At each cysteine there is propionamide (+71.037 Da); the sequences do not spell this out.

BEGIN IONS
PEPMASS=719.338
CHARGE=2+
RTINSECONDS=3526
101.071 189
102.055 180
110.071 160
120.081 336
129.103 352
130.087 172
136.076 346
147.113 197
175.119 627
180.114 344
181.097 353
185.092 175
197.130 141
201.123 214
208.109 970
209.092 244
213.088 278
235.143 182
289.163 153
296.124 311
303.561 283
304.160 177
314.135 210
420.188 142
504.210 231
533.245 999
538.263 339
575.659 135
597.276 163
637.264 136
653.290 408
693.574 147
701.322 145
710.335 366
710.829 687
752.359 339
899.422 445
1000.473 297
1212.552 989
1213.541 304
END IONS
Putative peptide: QPPDTFVDSFER, 99%
PTMs: none | Monoisotopic mass: 1436.6572 Da | Explained intensity: 60% | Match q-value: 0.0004 | Protein: long-chain-fatty-acid--CoA ligase (SLC27A5, A6QM10) | Residues: 111-122 | Taxon: Bos taurus
Peak assignments: 101.071 a1, 102.055 imm E, 120.081 imm F, 175.119 y1, 185.092 internal PD-CO, 208.109 b2-H2O, 209.092 b2-NH3, 213.088 internal PD, 296.124 internal PDT-H2O, 304.160 y2, 314.135 internal PDT, 420.188 b4-H2O, 538.263 y4, 653.290 y5, 710.335 parent-H2O²⁺, 710.829 parent-NH3²⁺, 752.359 y6, 899.422 y7, 1000.473 y8, 1212.552 y10

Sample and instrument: Source organism: Bos taurus. The sample: strain: German Holstein; material: kidney cortex and medulla; medium: total mixed ration, 15% crude protein. Digested with trypsin. Instrument: Q Exactive HF.